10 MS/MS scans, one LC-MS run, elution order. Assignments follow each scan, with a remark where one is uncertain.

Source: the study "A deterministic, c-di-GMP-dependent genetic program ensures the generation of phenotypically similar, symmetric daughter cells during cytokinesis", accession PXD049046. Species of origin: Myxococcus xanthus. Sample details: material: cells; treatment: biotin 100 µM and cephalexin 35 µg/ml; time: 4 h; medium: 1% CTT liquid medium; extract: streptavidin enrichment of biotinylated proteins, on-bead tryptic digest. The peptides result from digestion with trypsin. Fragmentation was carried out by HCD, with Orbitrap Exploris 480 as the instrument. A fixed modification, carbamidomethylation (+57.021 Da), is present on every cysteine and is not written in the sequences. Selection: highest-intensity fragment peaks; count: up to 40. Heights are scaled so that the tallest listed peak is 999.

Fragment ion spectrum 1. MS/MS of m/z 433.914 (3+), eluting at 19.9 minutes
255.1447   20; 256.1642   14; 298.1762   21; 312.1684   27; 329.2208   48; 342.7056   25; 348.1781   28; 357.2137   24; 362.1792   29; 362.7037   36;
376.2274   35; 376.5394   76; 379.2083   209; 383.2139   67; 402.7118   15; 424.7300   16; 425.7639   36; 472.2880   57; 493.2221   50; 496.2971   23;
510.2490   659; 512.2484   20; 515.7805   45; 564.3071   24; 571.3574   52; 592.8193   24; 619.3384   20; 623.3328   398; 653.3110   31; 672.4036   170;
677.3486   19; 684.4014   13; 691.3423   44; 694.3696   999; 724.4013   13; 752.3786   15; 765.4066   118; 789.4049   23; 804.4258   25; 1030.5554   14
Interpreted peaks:
789.4049: y6+
1030.5554: y9+
515.7805: y9++
564.3071: y10++
376.5394: y10+++
592.8193: y11++
Candidate sequences:
1) LGPGALDELKER isolated at M+2 (weak)

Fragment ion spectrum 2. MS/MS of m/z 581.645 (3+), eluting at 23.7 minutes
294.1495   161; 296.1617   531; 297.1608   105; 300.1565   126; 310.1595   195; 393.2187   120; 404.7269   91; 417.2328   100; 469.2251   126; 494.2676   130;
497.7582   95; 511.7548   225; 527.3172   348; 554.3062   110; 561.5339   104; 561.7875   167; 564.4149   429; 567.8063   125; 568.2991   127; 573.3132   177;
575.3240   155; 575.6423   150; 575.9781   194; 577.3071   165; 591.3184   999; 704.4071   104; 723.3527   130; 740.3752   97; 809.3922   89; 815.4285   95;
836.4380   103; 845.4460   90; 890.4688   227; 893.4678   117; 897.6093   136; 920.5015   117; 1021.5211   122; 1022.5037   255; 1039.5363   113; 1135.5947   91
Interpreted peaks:
294.1495: y2+
393.2187: y3+
494.2676: y4+
591.3184: y5+
296.1617: y5++
704.4071: y6+
417.2328: y7++
890.4688: y8+
740.3752: b4+
1039.5363: b7+
527.3172: y5-CH4SO+
573.3132: y5-H2O+
815.4285: y7-H2O+
297.1608: b3-H2O++
723.3527: b4-NH3+
836.4380: b5-NH3+
893.4678: b6-NH3+
1021.5211: b7-H2O+
1022.5037: b7-NH3+
511.7548: b7-NH3++
1135.5947: b8-NH3+
567.8063: b8-H2O++
568.2991: b8-NH3++
575.6423: prec-H2O+++
575.9781: prec-NH3+++
300.1565: internal-ELG
Candidate sequences:
1) QK[Biotin]KELGELPTVM[Oxidation]K (weak)
2) QKK[Biotin]ELGELPTVM[Oxidation]K (weak)
The fragments leave the site open.

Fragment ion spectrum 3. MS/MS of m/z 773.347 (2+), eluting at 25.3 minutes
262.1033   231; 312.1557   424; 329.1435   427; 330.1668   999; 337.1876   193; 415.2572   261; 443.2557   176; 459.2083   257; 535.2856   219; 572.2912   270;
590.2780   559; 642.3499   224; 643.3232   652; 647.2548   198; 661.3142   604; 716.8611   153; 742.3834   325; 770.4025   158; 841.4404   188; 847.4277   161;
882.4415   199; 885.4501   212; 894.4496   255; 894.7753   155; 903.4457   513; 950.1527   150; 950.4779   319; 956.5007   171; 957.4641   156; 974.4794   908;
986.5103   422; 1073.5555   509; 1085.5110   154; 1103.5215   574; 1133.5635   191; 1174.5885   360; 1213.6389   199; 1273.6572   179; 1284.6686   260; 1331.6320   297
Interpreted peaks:
647.2548: y7+
1331.6320: y13+
329.1435: b3+
Candidate sequences:
1) DVNIDTQILDGGGND (very weak)

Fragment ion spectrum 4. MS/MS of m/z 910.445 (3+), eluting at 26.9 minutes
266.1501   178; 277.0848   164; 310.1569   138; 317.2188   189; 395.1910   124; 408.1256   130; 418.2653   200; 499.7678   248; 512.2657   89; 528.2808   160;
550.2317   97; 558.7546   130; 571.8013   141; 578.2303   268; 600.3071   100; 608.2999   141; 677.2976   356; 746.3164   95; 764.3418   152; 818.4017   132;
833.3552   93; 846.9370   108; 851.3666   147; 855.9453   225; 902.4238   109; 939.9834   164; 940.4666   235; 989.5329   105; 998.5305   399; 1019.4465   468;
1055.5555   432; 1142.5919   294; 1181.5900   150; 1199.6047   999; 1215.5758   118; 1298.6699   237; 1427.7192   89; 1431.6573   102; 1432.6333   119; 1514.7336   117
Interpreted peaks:
317.2188: y3+
418.2653: y4+
998.5305: y7+
499.7678: y7++
1055.5555: y8+
528.2808: y8++
1142.5919: y9+
571.8013: y9++
1199.6047: y10+
600.3071: y10++
1298.6699: y11+
1427.7192: y12+
1514.7336: y13+
855.9453: y15++
939.9834: y17++
277.0848: b2+
408.1256: b3+
578.2303: b5+
677.2976: b6+
764.3418: b7+
851.3666: b8+
1019.4465: b10+
1215.5758: b12+
1431.6573: b14+
1181.5900: y10-H2O+
846.9370: y15-H2O++
746.3164: b7-H2O+
833.3552: b8-H2O+
550.2317: a5+
266.1501: internal-PAP
Candidate sequences:
1) M[Oxidation]EMGLVSSPAPVSEVGSGPEK[Biotin]TIGK (strong)
Bond coverage: 16 of 24
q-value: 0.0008
Stretches of unproven order: M1-E2, G4-L5, P9-A10, P11-V12, P19-K21, I23-K25

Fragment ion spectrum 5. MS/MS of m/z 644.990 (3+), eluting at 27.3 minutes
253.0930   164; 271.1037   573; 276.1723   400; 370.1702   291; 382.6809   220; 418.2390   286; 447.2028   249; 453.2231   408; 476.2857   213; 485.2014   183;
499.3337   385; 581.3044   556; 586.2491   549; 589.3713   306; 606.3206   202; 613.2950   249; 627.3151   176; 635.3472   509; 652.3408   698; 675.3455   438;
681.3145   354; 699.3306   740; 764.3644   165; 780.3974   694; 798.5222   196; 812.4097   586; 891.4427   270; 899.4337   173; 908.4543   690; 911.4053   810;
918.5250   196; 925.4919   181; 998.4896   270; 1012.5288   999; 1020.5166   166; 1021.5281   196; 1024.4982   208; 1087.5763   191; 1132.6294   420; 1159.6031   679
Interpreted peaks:
418.2390: y4+
581.3044: y5+
652.3408: y6+
780.3974: y7+
908.4543: y8+
1021.5281: y9+
453.2231: b4+
681.3145: b6+
911.4053: b8+
1024.4982: b9+
382.6809: b7-H2O++
447.2028: b8-H2O++
Candidate sequences:
1) HAPFPMTEIQQAYSVGR isolated at M+1 (very strong)
Bond coverage: 8 of 16
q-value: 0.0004
Stretches of unproven order: H1-F4, P5-M6, T7-E8, S14-R17

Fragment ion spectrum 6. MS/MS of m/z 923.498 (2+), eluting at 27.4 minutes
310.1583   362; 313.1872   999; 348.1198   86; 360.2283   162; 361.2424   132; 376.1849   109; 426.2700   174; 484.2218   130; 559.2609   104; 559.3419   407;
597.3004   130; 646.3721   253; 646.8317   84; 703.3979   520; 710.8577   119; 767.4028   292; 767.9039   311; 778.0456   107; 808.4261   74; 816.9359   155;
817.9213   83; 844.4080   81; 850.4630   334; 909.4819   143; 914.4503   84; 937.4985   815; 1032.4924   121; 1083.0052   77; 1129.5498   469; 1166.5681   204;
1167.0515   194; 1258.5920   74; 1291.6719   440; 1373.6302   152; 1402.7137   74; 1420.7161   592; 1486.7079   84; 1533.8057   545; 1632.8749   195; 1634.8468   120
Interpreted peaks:
361.2424: y3+
559.3419: y5+
646.3721: y6+
703.3979: y7+
850.4630: y8+
937.4985: y9+
1291.6719: y10+
1420.7161: y11+
710.8577: y11++
1533.8057: y12+
767.4028: y12++
1632.8749: y13+
816.9359: y13++
313.1872: b3+
426.2700: b4+
909.4819: b6+
1402.7137: y11-H2O+
808.4261: y13-NH3++
484.2218: internal-EK[Biotin]
767.9039: y12++ isotope
Candidate sequences:
1) NVVIEK[Biotin]SFGSPTITK (strong)
Bond coverage: 10 of 14
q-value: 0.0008
Stretches of unproven order: N1-V2, P11-T12, I13-K15

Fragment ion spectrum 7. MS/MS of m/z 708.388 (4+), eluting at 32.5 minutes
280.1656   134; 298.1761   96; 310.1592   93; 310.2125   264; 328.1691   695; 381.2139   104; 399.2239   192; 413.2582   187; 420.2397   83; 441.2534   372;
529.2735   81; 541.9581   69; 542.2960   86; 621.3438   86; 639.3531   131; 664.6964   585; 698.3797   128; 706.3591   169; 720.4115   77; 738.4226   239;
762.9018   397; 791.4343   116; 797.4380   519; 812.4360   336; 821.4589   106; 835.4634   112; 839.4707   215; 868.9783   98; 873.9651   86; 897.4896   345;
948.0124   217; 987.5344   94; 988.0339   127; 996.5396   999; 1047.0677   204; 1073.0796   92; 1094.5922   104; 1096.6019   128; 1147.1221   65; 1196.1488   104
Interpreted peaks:
529.2735: y9++
706.3591: y10++
762.9018: y11++
812.4360: y12++
541.9581: y12+++
868.9783: y13++
897.4896: y14++
948.0124: y15++
996.5396: y16++
664.6964: y16+++
1047.0677: y17++
698.3797: y17+++
1096.6019: y18++
1147.1221: y19++
797.4380: y20+++
328.1691: b3+
441.2534: b4+
639.3531: b6+
738.4226: b7+
839.4707: b8+
1094.5922: b11+
987.5344: y16-H2O++
988.0339: y16-NH3++
310.1592: b3-H2O+
621.3438: b6-H2O+
720.4115: b7-H2O+
821.4589: b8-H2O+
413.2582: a4+
280.1656: internal-PTV-H2O
298.1761: internal-PTV
310.2125: internal-PVI
399.2239: internal-PTVT
542.2960: y12+++ isotope
Candidate sequences:
1) MPVIPTVTPTGLVLK[Biotin]EGERKPDAR (moderate)
2) PMVIPTVTPTGLVLK[Biotin]EGERKPDAR (very weak)
3) MPVIPTVTPTGLVLKEGERK[Biotin]PDAR (very weak)

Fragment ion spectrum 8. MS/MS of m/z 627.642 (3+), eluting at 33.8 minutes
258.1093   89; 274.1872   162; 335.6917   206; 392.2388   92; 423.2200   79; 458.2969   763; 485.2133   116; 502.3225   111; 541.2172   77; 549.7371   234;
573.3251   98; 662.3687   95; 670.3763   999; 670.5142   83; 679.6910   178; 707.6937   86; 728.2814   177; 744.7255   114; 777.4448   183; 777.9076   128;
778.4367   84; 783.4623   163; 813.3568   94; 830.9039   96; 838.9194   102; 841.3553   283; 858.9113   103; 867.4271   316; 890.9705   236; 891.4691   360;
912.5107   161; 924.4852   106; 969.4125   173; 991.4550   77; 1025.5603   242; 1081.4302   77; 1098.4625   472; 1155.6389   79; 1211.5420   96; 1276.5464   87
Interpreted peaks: none made
Candidate sequences: no confident match

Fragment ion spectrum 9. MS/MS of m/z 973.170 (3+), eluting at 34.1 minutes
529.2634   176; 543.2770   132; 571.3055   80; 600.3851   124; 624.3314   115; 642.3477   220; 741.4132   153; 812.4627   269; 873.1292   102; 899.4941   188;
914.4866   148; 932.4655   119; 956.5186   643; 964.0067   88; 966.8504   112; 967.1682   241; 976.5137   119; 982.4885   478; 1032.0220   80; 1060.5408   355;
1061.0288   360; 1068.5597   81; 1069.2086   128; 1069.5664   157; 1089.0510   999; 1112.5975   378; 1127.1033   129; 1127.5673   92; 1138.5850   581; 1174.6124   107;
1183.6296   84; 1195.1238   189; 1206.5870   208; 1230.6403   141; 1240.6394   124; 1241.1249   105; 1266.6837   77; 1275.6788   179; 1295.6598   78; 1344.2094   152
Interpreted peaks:
600.3851: y6+
812.4627: y8+
899.4941: y9+
956.5186: y10+
1112.5975: y12+
1275.6788: y13+
982.4885: y19++
1032.0220: y20++
1060.5408: y21++
1089.0510: y22++
1138.5850: y23++
1195.1238: y24++
1230.6403: y25++
529.2634: b6+
642.3477: b7+
741.4132: b8+
624.3314: b7-H2O+
967.1682: prec-H2O+++
Candidate sequences:
1) VASAEALVGGVPTPEELYGVGSPDAAVALR plus a sodium ion in place of a proton (+21.982 Da), site not determined (weak)

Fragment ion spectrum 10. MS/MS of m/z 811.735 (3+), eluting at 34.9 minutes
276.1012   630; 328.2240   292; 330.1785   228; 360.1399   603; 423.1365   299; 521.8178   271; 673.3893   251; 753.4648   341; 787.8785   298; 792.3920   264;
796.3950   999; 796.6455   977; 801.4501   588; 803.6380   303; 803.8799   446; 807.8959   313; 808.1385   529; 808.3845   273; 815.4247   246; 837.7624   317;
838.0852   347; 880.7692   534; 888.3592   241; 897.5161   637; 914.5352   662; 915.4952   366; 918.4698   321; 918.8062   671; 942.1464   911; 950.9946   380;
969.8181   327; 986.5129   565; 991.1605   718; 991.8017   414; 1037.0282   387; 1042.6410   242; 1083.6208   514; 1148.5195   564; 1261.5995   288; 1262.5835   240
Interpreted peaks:
360.1399: y3+
888.3592: y7+
1148.5195: y9+
1261.5995: y10+
915.4952: b16++
330.1785: b3-H2O+
Candidate sequences:
1) FSLIDPTGNNIIFIQRDEPED (strong)
Bond coverage: 5 of 20
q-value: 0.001
Stretches of unproven order: F1-I11, F13-I14, Q15-R16, D17-E18, P19-D21